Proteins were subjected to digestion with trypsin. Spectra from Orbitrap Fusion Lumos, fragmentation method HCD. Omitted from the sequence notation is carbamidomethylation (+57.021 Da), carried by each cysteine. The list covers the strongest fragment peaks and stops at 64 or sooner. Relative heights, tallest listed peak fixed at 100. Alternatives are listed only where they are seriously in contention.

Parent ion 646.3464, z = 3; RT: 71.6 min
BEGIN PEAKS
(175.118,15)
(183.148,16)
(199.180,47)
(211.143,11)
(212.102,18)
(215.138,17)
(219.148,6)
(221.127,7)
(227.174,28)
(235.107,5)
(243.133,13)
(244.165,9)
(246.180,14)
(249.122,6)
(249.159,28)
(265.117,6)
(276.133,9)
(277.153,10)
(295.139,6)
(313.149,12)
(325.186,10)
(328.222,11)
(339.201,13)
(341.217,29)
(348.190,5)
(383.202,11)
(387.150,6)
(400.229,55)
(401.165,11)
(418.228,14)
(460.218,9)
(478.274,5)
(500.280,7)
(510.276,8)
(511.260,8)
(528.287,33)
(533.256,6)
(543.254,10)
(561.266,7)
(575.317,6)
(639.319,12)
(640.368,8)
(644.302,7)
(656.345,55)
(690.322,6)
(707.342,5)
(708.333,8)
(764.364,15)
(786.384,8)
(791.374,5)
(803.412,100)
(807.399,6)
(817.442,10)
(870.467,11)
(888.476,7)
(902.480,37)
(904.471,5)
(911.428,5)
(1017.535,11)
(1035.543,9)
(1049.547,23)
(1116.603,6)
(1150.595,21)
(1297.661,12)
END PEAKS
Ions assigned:
175.118,y1
199.180,a2
215.138,int(LT)
221.127,int(FT-CO)
227.174,b2
249.122,int(FT)
276.133,int(QF)
295.139,int(PSQ-H2O)
313.149,int(PSQ)
328.222,b3
348.190,int(TFV)
383.202,y3-NH3
400.229,y3
460.218,int(PSQF)
510.276,y4-H2O
511.260,y4-NH3
528.287,y4
561.266,int(PSQFT)
639.319,y5-NH3
640.368,b6
656.345,y5
708.333,int(PSQFTF)
786.384,y6-NH3
803.412,y6
870.467,b8-H2O
888.476,b8
902.480,y7
1017.535,b9-H2O
1035.543,b9
1049.547,y8
1116.603,b10-H2O
1150.595,y9
1297.661,y10
Match: LLTPSQFTFVFQQPQR [0.99]
PTMs: none; Theoretical neutral mass: 1936.0207 Da; Mass error: -1.7 ppm; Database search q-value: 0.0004; Stretches of unproven order: P4-Q6, P14-Q15